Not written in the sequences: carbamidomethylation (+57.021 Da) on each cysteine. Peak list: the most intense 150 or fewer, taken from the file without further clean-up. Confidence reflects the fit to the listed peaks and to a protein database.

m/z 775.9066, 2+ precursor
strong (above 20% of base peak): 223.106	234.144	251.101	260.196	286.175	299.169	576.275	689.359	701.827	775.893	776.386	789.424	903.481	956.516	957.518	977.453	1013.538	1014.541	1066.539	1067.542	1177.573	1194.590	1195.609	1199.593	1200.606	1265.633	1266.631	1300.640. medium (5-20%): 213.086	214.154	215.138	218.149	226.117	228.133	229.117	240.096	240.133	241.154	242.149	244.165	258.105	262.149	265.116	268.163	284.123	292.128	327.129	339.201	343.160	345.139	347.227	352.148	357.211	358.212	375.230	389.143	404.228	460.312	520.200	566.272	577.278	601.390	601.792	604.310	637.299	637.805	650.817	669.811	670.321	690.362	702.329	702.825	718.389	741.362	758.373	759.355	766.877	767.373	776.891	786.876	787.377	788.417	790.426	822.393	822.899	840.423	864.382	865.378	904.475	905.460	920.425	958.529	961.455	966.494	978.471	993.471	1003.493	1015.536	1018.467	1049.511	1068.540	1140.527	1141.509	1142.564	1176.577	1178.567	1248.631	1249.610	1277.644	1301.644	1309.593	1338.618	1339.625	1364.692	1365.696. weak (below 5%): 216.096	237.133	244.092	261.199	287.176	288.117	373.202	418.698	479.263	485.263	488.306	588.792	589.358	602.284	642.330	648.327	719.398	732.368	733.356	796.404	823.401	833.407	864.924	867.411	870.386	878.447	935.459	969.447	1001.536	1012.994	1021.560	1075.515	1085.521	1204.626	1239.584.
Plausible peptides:
  SVVAQYNAEELLSK - 99%
Modified residues: none
Chemical formula: C68H111N17O24
Calculated monoisotopic mass: 1549.7988 Da
Mass error: -0.1 ppm
Intensity explained: 31%
Bond coverage: 11 of 13
Ion assignments:
- y2, 234.144
- y3, 347.227
- y4, 460.312
- y5, 589.358
- y6, 718.389
- y7, 789.424
- y8, 903.481
- y9, 1066.539
- y10, 1194.590
- y11, 1265.633
- y12, 1364.692
- b3, 286.175
- b4, 357.211
- b5, 485.263
- b6, 648.327
- b8, 833.407
- y9-NH3, 1049.511
- y10-H2O, 1176.577
- y10-NH3, 1177.573
- y10-H2O++, 588.792
- y11-NH3, 1248.631
- b3-H2O, 268.163
- b4-H2O, 339.201
- b12-NH3, 1300.640
- int VAQ, 299.169
- b3 13C, 287.176
- b4 13C, 358.212
- y6 13C, 719.398
- y7 13C, 790.426
- y9 13C, 1067.542
- y9 13C2, 1068.540
- y10-NH3 13C, 1178.567
- y11 13C, 1266.631
- b12-NH3 13C, 1301.644
- y12 13C, 1365.696

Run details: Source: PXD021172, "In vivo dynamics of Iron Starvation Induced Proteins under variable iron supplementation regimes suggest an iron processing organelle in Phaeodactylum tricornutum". Organism: Phaeodactylum tricornutum. Experimental condition: material: cells. Proteins were digested with trypsin. MS/MS acquired on Q Exactive Plus.